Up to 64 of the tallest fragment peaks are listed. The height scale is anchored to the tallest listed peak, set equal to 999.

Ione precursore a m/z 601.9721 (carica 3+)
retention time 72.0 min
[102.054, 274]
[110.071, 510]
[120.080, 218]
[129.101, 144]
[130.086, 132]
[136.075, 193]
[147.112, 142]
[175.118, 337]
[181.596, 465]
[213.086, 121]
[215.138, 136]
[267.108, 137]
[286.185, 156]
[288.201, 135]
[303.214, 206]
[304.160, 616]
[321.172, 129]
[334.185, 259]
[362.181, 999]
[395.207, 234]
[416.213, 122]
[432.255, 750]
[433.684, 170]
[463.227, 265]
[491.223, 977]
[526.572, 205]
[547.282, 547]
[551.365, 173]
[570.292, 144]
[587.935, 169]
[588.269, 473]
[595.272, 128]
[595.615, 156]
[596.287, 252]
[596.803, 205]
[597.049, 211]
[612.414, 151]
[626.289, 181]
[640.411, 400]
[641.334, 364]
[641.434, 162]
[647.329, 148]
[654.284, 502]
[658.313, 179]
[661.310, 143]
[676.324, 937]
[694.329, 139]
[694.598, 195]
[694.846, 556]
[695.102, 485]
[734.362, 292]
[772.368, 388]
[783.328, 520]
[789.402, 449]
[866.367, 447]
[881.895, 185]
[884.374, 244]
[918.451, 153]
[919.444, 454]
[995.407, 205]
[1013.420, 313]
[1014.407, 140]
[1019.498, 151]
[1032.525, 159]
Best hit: RGEVQAMLGQSTEELR (prob. 0.99)
Mods: none | Chemical formula: C73H126N24O27S | Error: -0.0 ppm | Bonds covered: 9 of 15 | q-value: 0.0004 | Species: Homo sapiens | Measured neutral mass: 1802.894 Da | Specificity: one end was not made by the enzyme
Assignments:
102.054: imm. E
175.118: y1
288.201: y2
321.172: b6^2
463.227: b9-17^2
570.292: b5
596.287: precursor-17^3
641.334: b6
647.329: y5
694.329: b13^2
734.362: y6
772.368: b7
919.444: y8
1032.525: y9

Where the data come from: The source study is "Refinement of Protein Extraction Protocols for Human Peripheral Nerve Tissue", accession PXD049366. The sample originates from Homo sapiens. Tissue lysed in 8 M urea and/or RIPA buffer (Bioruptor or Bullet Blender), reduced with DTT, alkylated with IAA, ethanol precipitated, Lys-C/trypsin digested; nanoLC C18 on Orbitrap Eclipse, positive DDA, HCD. Digestion was done with trypsin. Mass spectrometer Orbitrap Eclipse, fragmentation HCD.